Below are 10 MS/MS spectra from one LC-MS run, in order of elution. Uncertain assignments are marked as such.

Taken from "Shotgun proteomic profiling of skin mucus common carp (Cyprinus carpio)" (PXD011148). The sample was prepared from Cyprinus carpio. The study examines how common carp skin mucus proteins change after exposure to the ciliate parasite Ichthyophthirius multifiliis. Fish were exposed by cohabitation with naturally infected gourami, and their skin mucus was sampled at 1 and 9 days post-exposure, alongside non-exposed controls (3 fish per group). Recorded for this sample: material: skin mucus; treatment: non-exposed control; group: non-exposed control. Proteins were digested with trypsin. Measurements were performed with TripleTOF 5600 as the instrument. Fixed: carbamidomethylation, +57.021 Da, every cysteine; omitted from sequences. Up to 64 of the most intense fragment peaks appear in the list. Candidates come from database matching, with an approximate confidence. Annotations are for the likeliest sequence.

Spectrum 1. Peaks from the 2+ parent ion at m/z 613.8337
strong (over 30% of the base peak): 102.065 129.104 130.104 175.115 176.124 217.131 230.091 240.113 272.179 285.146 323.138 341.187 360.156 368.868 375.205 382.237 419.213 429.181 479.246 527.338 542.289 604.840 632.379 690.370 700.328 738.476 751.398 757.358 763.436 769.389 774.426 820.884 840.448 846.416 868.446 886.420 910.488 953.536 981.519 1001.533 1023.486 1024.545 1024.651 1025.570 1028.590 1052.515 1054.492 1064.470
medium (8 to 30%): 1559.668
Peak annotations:
y(5): 527.338
b(3) +(pyro)-QTF: 360.156
b(6) +SPR: 700.328
b(8) +PA: 868.446
b(9) +L: 981.519
y(7)-NH3++: 382.237
b(4)-H2O: 429.181
precursor-H2O++: 604.840
Potential peptides:
1. (pyro)-QTFSPRPALAR: 90%
Modifications: cyclisation to pyroglutamate on the N-terminus
Backbone bonds with an ion: 4 of 10
Observed mass: 1225.653 Da
Residues whose order the peaks leave open: Q1-F3, S4-R6, P7-A8, A10-R11

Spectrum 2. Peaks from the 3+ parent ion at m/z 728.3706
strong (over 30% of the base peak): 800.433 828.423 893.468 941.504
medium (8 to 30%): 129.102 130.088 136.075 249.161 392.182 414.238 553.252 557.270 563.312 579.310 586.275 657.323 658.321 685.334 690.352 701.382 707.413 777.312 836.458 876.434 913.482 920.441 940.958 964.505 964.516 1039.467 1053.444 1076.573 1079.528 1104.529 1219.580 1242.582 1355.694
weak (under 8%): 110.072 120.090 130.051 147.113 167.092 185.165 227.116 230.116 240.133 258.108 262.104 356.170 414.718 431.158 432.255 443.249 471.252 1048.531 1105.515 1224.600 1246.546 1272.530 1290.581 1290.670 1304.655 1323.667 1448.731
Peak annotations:
y(1) +K: 147.113
y(5): 579.310
y(6) +K: 707.413
y(7) +E: 836.458
y(8) +G: 893.468
y(9) +A: 964.505
y(10) +D: 1079.528
y(11) +Y: 1242.582
y(12) +I: 1355.694
b(5): 557.270
b(6) +T: 658.321
b(8) +AV: 828.423
b(8)++: 414.718
b(9) +I: 941.504
b(9)++: 471.252
b(11) +YD: 1219.580
b(16)++: 876.434
b(17)++ +E: 940.958
y(1)-H2O: 129.102
y(1)-NH3: 130.088
y(4)-H2O: 414.238
y(11)-H2O: 1224.600
b(7)-H2O++: 356.170
internal AGE: 258.108
internal IYD: 392.182
immonium Y: 136.075
Potential peptides:
1. TSRPDTAVIYDAGEKFEVGK: 99%
Modifications: none
Backbone bonds with an ion: 13 of 19
Observed mass: 2182.090 Da
Residues whose order the peaks leave open: T1-D5, A7-V8, V18-G19

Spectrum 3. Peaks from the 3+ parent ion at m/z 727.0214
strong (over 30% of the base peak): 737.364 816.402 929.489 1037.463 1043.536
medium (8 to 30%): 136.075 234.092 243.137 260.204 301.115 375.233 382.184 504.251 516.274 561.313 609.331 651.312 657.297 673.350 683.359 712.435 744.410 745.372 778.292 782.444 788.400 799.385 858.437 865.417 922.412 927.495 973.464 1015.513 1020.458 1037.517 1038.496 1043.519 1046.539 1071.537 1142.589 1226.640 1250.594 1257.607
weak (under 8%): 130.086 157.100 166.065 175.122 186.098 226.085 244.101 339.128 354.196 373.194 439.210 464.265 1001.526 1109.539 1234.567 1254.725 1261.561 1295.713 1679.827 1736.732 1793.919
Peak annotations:
y(6): 737.364
y(7) +Q: 865.417
y(8) +G: 922.412
y(9) +D: 1037.463
b(6): 745.372
b(7) +A: 816.402
b(8) +L: 929.489
b(9) +N: 1043.536
b(10) +V: 1142.589
b(11) +D: 1257.607
y(1)-NH3: 130.086
y(4)-H2O: 504.251
y(6)-CH4SO: 673.350
y(8)-CH4SO: 858.437
y(9)-CH4SO: 973.464
b(7)-NH3: 799.385
a(2): 234.092
internal DGQ: 301.115
Potential peptides:
1. CTVLRDALNVDGQNTM(ox)DIK: 90%
Modifications: oxidation on M16
Backbone bonds with an ion: 8 of 18
Observed mass: 2178.042 Da
Residues whose order the peaks leave open: C1-D6, N14-K19

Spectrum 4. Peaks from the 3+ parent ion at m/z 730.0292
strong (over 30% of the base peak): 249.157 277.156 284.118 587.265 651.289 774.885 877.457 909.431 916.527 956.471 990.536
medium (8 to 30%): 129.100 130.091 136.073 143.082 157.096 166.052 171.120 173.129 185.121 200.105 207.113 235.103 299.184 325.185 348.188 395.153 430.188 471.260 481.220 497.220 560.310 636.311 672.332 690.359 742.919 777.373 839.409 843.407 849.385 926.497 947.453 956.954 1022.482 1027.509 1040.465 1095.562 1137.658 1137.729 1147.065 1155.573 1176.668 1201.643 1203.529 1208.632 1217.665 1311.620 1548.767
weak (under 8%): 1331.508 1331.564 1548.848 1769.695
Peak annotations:
y(5): 651.289
y(7) +LL: 877.457
y(8) +L: 990.536
y(13): 1548.767
y(13)++: 774.885
y(14)++ +E: 839.409
y(16)++ +AY: 956.471
b(2) +LY: 277.156
b(3) +A: 348.188
b(11): 1311.620
y(16)-H2O++: 947.453
a(2): 249.157
internal PADM(ox)KL: 672.332
immonium Y: 136.073
Potential peptides:
1. LYAYEPADM(ox)KLLLSNM(ox)QR: 90%
Modifications: oxidation on M9 and oxidation on M16
Backbone bonds with an ion: 7 of 17
Observed mass: 2187.066 Da
Residues whose order the peaks leave open: L1-Y2, P6-K10, S14-R18

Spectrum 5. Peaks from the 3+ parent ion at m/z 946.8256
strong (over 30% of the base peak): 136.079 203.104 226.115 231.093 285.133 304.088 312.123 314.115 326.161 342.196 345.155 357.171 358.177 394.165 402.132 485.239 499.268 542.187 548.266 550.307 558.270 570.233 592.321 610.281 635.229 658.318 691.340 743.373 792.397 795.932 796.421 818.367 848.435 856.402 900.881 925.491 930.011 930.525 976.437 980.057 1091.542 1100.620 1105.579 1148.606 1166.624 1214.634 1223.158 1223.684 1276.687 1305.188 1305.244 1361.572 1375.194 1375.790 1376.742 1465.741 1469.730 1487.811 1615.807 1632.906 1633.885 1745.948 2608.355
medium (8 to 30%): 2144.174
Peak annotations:
y(5): 592.321
y(10): 1148.606
y(11) +K: 1276.687
y(15): 1745.948
y(16)++ +L: 930.011
y(22)++: 1223.158
y(23) +Y: 2608.355
b(3) +TEY: 394.165
y(14)-NH3: 1615.807
y(22)-NH3++: 1214.634
a(2): 203.104
Potential peptides:
1. TEYNSTNAVLLQEVKGLEKECTALK: 90%
Modifications: only the fixed ones
Backbone bonds with an ion: 7 of 24
Observed mass: 2837.455 Da
Residues whose order the peaks leave open: T1-E2, N4-V9, L11-V14, G16-E20, C21-K25

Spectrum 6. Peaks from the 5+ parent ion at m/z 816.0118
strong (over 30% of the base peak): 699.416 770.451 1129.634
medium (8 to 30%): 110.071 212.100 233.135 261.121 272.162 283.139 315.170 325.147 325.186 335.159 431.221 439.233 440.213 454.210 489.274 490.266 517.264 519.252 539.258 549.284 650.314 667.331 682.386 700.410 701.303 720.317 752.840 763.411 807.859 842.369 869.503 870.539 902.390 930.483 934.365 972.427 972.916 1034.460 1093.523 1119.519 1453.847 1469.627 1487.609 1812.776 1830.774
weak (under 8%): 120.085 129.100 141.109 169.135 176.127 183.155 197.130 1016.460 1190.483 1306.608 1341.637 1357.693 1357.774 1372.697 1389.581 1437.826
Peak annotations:
y(5): 489.274
y(7) +PI: 699.416
y(8) +A: 770.451
y(11) +PYV: 1129.634
b(8): 934.365
b(15)++: 807.859
b(17) +SE: 1830.774
b(18)++ +I: 972.427
y(7)-NH3: 682.386
b(2)-H2O: 197.130
b(16)-H2O++: 842.369
b(17)-H2O: 1812.776
internal PY: 261.121
internal QPV: 325.186
immonium H: 110.071
Potential peptides:
1. ITTM(ox)CSSHGAHSTVQSEILQPVQNPNLPYVAPISGGLR: 60%
Observed mass: 4075.023 Da

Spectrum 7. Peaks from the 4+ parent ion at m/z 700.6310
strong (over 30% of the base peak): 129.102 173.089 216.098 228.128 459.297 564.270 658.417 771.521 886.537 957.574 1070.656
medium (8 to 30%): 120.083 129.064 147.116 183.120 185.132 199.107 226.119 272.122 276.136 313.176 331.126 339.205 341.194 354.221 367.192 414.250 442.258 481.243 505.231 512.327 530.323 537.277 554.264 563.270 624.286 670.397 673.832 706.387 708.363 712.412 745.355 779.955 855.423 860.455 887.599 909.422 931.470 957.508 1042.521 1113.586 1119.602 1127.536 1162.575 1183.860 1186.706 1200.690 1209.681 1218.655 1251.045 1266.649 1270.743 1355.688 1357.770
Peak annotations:
y(4): 459.297
y(5) +A: 530.323
y(6) +K: 658.417
y(7) +L: 771.521
y(8) +D: 886.537
y(9) +A: 957.574
y(10) +L: 1070.656
y(12) +AE: 1270.743
y(13) +S: 1357.770
b(3) +EAA: 272.122
b(19)++: 957.508
y(1)-H2O: 129.102
y(4)-NH3: 442.258
b(4)-H2O: 367.192
b(5)-H2O: 481.243
a(2): 173.089
internal SEN: 331.126
Potential peptides:
1. EAALNTALSENKSLSAELADLKAQLAK: 90%
Modifications: none
Backbone bonds with an ion: 10 of 26
Observed mass: 2798.495 Da
Residues whose order the peaks leave open: E1-A3, L4-L14, A16-E17, Q24-K27

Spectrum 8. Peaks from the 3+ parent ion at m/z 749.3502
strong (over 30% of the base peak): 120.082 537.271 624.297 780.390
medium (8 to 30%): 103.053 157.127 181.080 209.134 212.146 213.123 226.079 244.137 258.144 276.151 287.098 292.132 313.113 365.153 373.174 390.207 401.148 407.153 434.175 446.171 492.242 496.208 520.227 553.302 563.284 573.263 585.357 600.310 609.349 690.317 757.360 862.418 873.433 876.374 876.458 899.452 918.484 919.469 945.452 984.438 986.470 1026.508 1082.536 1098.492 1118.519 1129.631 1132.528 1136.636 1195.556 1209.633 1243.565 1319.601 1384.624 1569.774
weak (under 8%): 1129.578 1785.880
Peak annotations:
y(2) +EK: 276.151
y(4) +FN: 537.271
y(5) +S: 624.297
y(7) +GV: 780.390
y(14): 1384.624
b(3) +SGF: 292.132
b(4) +D: 407.153
b(9): 862.418
b(10) +G: 919.469
b(15): 1319.601
y(2)-H2O: 258.144
y(3)-NH3: 373.174
y(11)-H2O: 1195.556
b(6)-H2O: 573.263
internal GDN: 287.098
immonium F: 120.082
Potential peptides:
1. SGFDLASALGGGDNGFGVSFNEK: 90%
Modifications: none
Backbone bonds with an ion: 9 of 22
Observed mass: 2245.029 Da
Residues whose order the peaks leave open: S1-F3, L5-L9, G11-G15, G17-V18, F20-N21, E22-K23

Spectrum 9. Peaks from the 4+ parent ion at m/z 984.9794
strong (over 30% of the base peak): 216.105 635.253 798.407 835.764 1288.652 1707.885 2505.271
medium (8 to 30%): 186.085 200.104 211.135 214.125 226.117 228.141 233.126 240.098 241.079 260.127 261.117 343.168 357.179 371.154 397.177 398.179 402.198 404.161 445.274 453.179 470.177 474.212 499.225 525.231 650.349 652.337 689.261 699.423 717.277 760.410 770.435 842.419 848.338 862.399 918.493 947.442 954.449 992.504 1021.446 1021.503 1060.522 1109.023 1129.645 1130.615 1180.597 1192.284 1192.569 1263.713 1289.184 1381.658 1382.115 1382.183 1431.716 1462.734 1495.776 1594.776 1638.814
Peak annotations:
y(5): 445.274
y(14): 1594.776
y(15) +I: 1707.885
y(16)++ +K: 918.493
y(22): 2505.271
y(22)+++: 835.764
y(23)++ +A: 1288.652
y(27)++: 1495.776
y(33)+++: 1192.284
b(6): 635.253
b(9) +VNV: 947.442
b(7)-NH3: 717.277
internal VDAA: 357.179
Potential peptides:
1. SQM(ox)SGQVNVEVDAAPQEDLSKIMAEIREQYEGVAAK: 90%
Modifications: oxidation on M3
Backbone bonds with an ion: 9 of 35
Observed mass: 3935.888 Da
Residues whose order the peaks leave open: S1-M3, S4-Q6, V7-V9, E10-A13, P15-S20, M23-E31, G32-K36

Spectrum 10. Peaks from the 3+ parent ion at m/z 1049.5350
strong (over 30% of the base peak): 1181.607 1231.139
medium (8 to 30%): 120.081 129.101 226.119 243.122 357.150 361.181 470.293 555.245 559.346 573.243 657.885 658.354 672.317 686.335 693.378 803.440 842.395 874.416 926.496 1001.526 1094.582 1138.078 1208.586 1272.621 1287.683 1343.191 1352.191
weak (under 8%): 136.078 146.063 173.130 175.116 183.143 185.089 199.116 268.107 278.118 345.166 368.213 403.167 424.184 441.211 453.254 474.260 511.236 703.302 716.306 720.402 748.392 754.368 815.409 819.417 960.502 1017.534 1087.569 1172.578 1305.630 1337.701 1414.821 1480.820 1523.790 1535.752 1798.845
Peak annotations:
y(1) +R: 175.116
y(11)++: 657.885
y(17)++: 1001.526
y(19)++ +SV: 1094.582
y(20)++ +S: 1138.078
y(21)++ +S: 1181.607
y(22)++ +V: 1231.139
y(23)++ +I: 1287.683
y(24)++ +E: 1352.191
b(5): 573.243
b(6) +I: 686.335
y(21)-H2O++: 1172.578
y(24)-H2O++: 1343.191
b(5)-H2O: 555.245
internal KEIV: 470.293
immonium F: 120.081
Potential peptides:
1. (ac)-ADSKEIVSSSVSSWTPEFIRELLPAAER: 90%
Modifications: acetylation on the N-terminus
Backbone bonds with an ion: 9 of 27
Observed mass: 3145.583 Da
Residues whose order the peaks leave open: A1-K4, S10-V11, S12-E17, F18-E27